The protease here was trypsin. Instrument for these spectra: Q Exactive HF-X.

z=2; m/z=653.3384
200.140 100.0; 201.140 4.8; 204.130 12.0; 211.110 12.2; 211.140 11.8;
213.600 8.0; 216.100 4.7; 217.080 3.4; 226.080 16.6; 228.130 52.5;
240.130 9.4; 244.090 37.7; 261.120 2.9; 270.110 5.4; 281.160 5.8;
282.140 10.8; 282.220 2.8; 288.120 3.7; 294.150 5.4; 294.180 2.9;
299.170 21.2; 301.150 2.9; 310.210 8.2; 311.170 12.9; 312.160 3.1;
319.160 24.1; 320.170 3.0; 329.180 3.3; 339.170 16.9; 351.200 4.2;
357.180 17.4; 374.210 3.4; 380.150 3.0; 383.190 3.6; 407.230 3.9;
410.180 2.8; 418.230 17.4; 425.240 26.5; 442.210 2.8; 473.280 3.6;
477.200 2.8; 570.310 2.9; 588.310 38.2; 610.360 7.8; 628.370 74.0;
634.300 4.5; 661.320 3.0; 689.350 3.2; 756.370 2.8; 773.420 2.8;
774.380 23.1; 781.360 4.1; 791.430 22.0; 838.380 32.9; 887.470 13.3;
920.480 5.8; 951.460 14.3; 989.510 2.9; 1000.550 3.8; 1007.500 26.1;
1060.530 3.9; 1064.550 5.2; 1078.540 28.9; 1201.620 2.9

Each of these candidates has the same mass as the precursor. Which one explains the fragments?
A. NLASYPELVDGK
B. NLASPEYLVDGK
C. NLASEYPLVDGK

Answer: C, NLASEYPLVDGK. Totals of matched b and y ions: 7 for A, 7 for B and 9 for C.

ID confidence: 99%
Marked peaks: 200.140 (a2) | 211.110 (b2-NH3) | 217.080 (int SE) | 228.130 (b2) | 270.110 (int ASE-H2O) | 281.160 (b3-H2O) | 282.140 (b3-NH3) | 288.120 (int ASE) | 299.170 (b3) | 301.150 (y3-H2O) | 310.210 (int PLV) | 319.160 (y3) | 374.210 (int YPL) | 418.230 (y4) | 425.240 (int PLVD) | 477.200 (int SEYP) | 610.360 (y6-H2O) | 628.370 (y6) | 773.420 (y7-H2O) | 791.430 (y7) | 920.480 (y8) | 989.510 (y9-H2O) | 1007.500 (y9) | 1060.530 (y10-H2O) | 1078.540 (y10)